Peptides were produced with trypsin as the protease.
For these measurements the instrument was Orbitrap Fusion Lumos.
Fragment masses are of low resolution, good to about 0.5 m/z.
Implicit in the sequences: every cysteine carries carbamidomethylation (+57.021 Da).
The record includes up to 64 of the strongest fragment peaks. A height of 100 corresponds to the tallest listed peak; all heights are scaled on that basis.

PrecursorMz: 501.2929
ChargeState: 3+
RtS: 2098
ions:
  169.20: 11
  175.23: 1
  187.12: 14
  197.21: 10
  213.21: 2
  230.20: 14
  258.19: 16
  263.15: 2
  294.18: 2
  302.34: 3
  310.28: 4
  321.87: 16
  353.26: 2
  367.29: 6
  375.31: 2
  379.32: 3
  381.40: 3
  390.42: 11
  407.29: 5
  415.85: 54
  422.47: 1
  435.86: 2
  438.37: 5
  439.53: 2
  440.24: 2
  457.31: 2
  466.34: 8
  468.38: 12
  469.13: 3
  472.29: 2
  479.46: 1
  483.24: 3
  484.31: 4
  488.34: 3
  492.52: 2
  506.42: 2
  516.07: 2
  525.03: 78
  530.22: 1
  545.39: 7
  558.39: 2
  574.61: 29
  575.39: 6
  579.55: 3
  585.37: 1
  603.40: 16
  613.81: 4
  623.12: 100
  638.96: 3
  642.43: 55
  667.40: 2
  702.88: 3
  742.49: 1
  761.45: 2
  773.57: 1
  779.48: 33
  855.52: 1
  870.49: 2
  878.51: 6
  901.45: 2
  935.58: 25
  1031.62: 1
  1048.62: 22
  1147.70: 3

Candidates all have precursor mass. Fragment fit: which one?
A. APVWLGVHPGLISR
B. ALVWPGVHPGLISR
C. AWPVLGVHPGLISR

Which one? C, AWPVLGVHPGLISR.

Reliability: 0.99
Peak identities: 623.12 [y12 2+] | 525.03 [y10 2+] | 642.43 [y6] | 415.85 [y12 3+] | 779.48 [y7] | 574.61 [y11 2+] | 935.58 [y9] | 1048.62 [y10] | 258.19 [b2] | 321.87 [y6 2+] | 230.20 [a2] | 468.38 [y9 2+] | 390.42 [y7 2+] | 545.39 [y5] | 878.51 [y8] | 1147.70 [y11] | 381.40 [y7-H2O 2+] | 488.34 [y4] | 375.31 [y3]